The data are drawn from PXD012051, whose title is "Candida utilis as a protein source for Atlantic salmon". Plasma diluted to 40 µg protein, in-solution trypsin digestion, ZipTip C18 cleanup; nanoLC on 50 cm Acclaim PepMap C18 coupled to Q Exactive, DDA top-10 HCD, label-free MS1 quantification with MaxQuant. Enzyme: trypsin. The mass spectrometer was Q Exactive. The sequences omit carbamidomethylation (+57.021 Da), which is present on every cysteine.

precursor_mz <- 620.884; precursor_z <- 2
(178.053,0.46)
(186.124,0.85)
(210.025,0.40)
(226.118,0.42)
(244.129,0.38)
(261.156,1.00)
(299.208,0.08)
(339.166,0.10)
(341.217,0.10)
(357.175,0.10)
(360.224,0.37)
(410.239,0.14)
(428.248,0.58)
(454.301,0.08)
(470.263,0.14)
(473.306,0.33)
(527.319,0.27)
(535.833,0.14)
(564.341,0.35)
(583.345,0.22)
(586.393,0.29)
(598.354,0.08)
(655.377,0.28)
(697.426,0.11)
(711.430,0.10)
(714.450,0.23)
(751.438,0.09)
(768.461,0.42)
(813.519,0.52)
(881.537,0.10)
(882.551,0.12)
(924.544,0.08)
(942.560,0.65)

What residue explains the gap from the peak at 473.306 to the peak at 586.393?
The observed gap, 113.087, agrees with the residue mass of leucine or isoleucine (L/I), 113.084.

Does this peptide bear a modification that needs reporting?
No modification to report.

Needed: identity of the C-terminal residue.
K, that is, lysine.

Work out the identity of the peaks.
261.156 y2
186.124 int(GK)
942.560 y8
428.248 b4
813.519 y7
768.461 b7
244.129 y2-NH3
360.224 y3
564.341 y10++
473.306 y4
586.393 y5
655.377 b6
527.319 b5
714.450 y6
535.833 y9++
470.263 int(EVQL)
410.239 b4-H2O
697.426 y6-NH3
881.537 b8
341.217 int(VQL)
339.166 int(EVQ-H2O)
357.175 int(EVQ)
751.438 b7-NH3
299.208 b3
454.301 int(VQLL)
924.544 y8-H2O

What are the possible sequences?
LGKEVQLLVNK - very strong, 99%